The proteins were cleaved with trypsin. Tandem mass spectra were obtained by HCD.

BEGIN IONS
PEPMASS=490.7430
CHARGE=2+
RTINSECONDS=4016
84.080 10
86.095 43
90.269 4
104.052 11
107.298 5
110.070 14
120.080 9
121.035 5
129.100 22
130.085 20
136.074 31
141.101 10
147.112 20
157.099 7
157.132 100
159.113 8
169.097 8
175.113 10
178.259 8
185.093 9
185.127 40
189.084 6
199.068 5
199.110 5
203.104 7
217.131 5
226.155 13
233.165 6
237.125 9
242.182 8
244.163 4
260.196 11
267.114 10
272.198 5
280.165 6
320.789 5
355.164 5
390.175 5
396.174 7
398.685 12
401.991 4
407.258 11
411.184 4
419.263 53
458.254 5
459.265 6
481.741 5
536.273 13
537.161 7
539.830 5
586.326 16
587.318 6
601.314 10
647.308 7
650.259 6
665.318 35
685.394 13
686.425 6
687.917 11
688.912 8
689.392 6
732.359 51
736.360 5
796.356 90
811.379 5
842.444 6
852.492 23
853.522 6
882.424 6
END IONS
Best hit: ALMEM[Oxidation]ELK - firm
Molecular formula: C41H73N9O14S2
Matched intensity: 52%
Bond coverage: 5 of 7
Assignments: {"147.11": "y1", "260.20": "y2", "536.27": "y4", "665.32": "y5", "796.36": "y6", "398.69": "y6²⁺", "185.13": "b2", "129.10": "y1-H2O", "130.09": "y1-NH3", "601.31": "y5-CH4SO", "647.31": "y5-H2O", "732.36": "y6-CH4SO", "390.18": "y6-NH3²⁺", "157.13": "a2", "481.74": "precursor-H2O²⁺", "84.08": "Imm-K-NH3", "86.10": "Imm-L/I", "104.05": "Imm-M"}